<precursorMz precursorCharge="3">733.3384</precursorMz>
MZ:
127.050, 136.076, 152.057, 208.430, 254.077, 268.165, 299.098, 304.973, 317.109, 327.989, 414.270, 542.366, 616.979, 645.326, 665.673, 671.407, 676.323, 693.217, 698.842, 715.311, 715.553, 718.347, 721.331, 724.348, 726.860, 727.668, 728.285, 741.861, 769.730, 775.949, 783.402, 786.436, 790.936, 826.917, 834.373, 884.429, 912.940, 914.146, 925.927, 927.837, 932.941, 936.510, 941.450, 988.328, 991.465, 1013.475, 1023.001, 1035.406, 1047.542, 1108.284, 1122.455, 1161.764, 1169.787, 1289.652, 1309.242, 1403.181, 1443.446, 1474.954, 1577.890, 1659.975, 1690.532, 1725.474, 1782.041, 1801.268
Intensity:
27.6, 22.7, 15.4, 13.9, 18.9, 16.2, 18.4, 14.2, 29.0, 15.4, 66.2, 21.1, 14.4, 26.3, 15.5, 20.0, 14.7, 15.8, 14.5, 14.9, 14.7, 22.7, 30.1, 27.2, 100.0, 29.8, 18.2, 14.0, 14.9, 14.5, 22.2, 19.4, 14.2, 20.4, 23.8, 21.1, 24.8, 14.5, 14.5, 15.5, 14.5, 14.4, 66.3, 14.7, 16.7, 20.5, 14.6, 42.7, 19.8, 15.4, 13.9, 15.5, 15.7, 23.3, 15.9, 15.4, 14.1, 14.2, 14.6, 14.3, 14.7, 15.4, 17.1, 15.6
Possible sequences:
1. GDGSGGDSIYGGQFNDEKPGLK	0.99
PTMs: none
Theoretical neutral mass: 2196.9924 Da
Precursor error: +0.5 ppm
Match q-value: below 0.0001
Source protein: Peptidyl-prolyl cis-trans isomerase (CHLRE_14g619300v5, A0A2K3CXU9)
Protein's organism: Chlamydomonas reinhardtii
Precursor neutral mass: 2196.993 Da
Residues the ladder does not order: G1-D2, G3-S4, G11-Q13, F14-N15, P19-K22
Ion assignments: 726.860 y13++; 941.450 y18++; 414.270 y4; 727.668 prec-NH3+++; 317.109 b4; 645.326 y12++; 912.940 y17++; 1289.652 y12; 136.076 imm(Y); 718.347 y13-NH3++; 783.402 y14++; 542.366 y5; 884.429 y16++; 1013.475 y20++; 826.917 y15++; 671.407 y6; 1047.542 y9; 786.436 y7; 299.098 b4-H2O; 728.285 b9-H2O; 268.165 PGL internal; 932.941 y18-NH3++

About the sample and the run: The biological source of the sample is Chlamydomonas reinhardtii. Recorded for this sample: material: soluble secretome of mating gametes; extract: SDS-PAGE gel slice, tryptic digest. Peptides were generated by digestion with trypsin. These spectra were measured on Orbitrap Fusion.